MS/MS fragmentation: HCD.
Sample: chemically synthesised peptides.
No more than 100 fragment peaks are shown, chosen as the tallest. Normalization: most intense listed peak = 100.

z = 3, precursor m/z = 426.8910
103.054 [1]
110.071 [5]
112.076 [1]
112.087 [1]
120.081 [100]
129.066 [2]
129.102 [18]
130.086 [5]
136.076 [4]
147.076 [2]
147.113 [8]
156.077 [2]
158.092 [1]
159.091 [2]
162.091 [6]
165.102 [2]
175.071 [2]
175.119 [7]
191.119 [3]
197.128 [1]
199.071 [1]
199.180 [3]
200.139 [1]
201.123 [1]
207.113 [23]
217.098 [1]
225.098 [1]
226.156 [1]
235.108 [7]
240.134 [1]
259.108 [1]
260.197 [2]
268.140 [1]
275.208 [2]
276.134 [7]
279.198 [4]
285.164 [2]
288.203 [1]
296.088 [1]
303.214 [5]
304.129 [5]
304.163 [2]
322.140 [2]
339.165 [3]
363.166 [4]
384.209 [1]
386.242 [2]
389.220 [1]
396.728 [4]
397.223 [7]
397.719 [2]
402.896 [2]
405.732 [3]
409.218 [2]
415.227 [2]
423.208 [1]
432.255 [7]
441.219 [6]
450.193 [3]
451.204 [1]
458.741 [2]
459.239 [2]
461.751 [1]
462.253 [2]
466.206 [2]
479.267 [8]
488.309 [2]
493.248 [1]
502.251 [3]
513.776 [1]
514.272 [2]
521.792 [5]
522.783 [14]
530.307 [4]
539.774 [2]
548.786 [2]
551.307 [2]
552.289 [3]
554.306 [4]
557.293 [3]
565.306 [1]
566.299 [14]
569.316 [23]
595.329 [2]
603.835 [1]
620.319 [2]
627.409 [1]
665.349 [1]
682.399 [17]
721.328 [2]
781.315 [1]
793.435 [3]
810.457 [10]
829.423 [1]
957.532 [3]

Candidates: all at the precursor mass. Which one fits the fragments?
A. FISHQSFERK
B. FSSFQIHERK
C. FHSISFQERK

Answer B: FSSFQIHERK. Matches among the b and y ions: 4 for A, 14 for B and 4 for C.

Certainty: confident
Ion assignments: 110.071 (imm(H)), 112.087 (imm(R-NH3)), 120.081 (imm(F)), 129.102 (y1-H2O), 130.086 (y1-NH3), 147.076 (int(SS-CO)), 147.113 (y1), 175.071 (int(SS)), 207.113 (a2), 217.098 (b2-H2O), 235.108 (b2), 276.134 (int(FQ)), 285.164 (y4²⁺), 303.214 (y2), 304.129 (b3-H2O), 322.140 (b3), 363.166 (int(SFQ)), 389.220 (int(FQI)), 396.728 (y6-H2O²⁺), 397.223 (y6-NH3²⁺), 405.732 (y6²⁺), 415.227 (y3-NH3), 423.208 (int(HER)), 432.255 (y3), 479.267 (y7²⁺), 513.776 (y8-H2O²⁺), 514.272 (y8-NH3²⁺), 522.783 (y8²⁺), 551.307 (y4-H2O), 552.289 (y4-NH3), 557.293 (y9-H2O²⁺), 566.299 (y9²⁺), 569.316 (y4), 682.399 (y5), 793.435 (y6-NH3), 810.457 (y6), 957.532 (y7)